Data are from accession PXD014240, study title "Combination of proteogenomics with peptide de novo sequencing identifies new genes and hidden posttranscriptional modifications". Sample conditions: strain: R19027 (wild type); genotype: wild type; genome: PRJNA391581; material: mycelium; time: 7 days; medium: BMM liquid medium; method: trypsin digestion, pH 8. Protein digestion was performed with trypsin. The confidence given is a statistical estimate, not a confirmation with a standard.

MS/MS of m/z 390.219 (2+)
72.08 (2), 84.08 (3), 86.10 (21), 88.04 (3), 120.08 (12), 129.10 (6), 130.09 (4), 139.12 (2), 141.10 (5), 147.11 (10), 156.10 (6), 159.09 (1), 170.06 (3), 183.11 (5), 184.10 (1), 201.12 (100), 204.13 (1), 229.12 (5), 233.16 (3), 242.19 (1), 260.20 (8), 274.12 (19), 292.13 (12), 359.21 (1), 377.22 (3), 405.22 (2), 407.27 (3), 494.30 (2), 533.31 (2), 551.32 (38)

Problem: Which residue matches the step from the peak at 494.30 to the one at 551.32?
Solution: With a residue mass of 57.02, glycine (G) matches the gap of 57.02.

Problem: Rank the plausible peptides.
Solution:
  DIGSFIK (0.99)

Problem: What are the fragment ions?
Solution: 201.12 -> a2; 551.32 -> y5; 86.10 -> immonium L/I; 274.12 -> GSF-H2O internal; 292.13 -> GSF internal; 120.08 -> immonium F; 147.11 -> y1; 260.20 -> y2; 129.10 -> y1-H2O; 229.12 -> b2; 130.09 -> y1-NH3; 88.04 -> a1; 407.27 -> y3; 84.08 -> immonium K-NH3; 405.22 -> IGSF internal; 533.31 -> y5-H2O; 494.30 -> y4; 242.19 -> y2-H2O